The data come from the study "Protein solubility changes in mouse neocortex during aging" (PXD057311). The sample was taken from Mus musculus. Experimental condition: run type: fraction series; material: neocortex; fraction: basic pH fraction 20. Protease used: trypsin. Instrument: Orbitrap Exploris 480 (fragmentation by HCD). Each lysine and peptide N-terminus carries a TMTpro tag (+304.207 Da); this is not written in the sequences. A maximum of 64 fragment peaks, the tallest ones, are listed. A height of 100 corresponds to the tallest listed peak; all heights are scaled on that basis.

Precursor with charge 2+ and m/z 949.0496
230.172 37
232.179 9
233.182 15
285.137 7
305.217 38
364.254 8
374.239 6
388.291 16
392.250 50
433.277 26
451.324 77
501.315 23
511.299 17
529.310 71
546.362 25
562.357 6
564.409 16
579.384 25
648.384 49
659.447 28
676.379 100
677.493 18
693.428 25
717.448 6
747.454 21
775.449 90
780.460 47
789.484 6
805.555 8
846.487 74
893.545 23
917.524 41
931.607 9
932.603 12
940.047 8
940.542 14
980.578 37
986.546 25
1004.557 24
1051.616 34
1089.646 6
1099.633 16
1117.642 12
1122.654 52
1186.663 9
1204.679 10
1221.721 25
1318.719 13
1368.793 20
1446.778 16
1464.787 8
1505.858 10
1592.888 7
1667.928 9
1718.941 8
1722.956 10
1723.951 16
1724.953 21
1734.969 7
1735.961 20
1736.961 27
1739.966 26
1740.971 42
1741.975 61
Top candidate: SHFVAASLSNQK
Certainty: 0.99
Chemical formula: C72[13C]14H139N19[15N]4O24; Error: +7.0 ppm; Share of listed intensity explained: 69%; Cleavages seen: 11 of 11; Organism: Mus musculus; Precursor neutral mass: 1896.085 Da
Explained peaks:
451.324 y1
579.384 y2
693.428 y3
780.460 y4
893.545 y5
980.578 y6
1051.616 y7
1122.654 y8
1221.721 y9
1368.793 y10
1505.858 y11
392.250 b1
529.310 b2
676.379 b3
775.449 b4
846.487 b5
917.524 b6
1004.557 b7
1117.642 b8
1204.679 b9
1318.719 b10
1446.778 b11
562.357 y2-NH3
511.299 b2-H2O
986.546 b7-H2O
1099.633 b8-H2O
1186.663 b9-H2O
364.254 a1
501.315 a2
648.384 a3
747.454 a4
1089.646 a8
940.047 precursor-H2O++
940.542 precursor-NH3++
285.137 int HF
305.217 cleaved tag